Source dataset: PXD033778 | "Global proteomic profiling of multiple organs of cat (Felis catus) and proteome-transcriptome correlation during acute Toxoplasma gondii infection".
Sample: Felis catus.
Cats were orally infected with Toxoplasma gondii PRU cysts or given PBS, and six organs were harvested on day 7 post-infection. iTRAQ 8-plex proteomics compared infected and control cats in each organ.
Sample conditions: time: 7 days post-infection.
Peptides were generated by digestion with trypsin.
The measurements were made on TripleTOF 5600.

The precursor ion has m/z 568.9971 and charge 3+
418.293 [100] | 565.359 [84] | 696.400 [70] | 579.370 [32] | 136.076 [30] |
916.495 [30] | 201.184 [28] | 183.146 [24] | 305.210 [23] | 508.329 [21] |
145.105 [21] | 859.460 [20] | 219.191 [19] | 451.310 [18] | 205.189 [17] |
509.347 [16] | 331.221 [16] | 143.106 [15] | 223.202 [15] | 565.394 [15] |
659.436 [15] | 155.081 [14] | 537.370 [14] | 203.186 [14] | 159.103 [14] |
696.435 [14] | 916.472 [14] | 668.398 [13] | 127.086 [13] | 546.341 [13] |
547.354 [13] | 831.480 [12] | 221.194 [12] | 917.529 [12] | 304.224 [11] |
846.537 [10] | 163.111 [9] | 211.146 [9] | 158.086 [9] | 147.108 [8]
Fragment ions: {"y1": 451.310, "y2": 508.329, "y3": 579.370, "y6": 846.537, "b1": 418.293, "b2": 565.359, "b3": 696.400, "b4": 859.460, "b5": 916.472, "b2-H2O": 547.354, "a2": 537.370, "a3": 668.398, "int. GP-CO": 127.086, "int. GP": 155.081, "immonium Y": 136.076, "tag ion": 305.210}
Best hit: (itraq8)-LFMYGPLAGK(itraq8) - confident, 99%
Modified residues: an iTRAQ 8-plex tag on the N-terminus and an iTRAQ 8-plex tag on K10 | Molecular formula: C67[13C]14H129N17[15N]2O18S | Precursor mass error: -11.7 ppm | Intensity explained: 57% | Cleavages seen: 8 of 9 | Source protein: RAVE complex protein Rav1 C-terminal domain-containing protein (DMXL1, A0ABI7Z272) | Location: 1162-1171